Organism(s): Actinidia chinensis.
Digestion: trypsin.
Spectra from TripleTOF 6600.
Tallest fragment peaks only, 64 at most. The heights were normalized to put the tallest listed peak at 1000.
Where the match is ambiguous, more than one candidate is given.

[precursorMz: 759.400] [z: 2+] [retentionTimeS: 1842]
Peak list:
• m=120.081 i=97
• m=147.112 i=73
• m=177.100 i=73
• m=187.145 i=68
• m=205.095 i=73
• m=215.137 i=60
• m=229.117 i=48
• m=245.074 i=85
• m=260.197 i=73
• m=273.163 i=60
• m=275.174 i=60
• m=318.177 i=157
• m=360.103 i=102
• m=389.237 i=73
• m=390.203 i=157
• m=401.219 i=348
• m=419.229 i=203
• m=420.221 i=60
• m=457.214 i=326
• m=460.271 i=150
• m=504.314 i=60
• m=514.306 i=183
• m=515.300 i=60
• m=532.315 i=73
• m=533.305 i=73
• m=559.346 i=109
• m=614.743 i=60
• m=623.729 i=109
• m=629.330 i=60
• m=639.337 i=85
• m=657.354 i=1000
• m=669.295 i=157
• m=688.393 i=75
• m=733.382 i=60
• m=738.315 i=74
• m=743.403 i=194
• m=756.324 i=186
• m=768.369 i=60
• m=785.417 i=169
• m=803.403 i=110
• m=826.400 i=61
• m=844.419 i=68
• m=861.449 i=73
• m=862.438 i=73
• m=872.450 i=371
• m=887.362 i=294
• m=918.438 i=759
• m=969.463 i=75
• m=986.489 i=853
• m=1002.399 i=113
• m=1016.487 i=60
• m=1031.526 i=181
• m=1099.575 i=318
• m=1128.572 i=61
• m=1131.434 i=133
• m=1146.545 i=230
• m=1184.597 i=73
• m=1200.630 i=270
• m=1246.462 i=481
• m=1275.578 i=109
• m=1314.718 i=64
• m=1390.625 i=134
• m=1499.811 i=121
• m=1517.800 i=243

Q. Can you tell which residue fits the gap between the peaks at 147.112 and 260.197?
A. Measured gap 113.085 versus residue mass 113.084: a match to leucine or isoleucine (L/I).

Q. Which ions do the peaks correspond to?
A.
ion	m/z
y1 +K	147.112
y2 +L	260.197
y5 +KNG	559.346
y9	1099.575
y10 +T	1200.630
y11++ +I	657.354
b2 +FG	205.095
b3 +I	318.177
b4 +T	419.229
b4-H2O	401.219
a2	177.100
Imm-F	120.081

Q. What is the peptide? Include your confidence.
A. FGITYVDYKNGLK
P(correct): 0.99

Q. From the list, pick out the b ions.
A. b2, b3 and b4.

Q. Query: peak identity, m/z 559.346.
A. At m/z 559.346 the ion is y5, which denotes the last 5 residues (KNGLK), charge 1+.

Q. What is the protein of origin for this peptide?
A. Beta-glucosidase (CEY00_Acc09332, A0A2R6RAB9), residues 476 to 488; number of other genes with the same peptide: 1.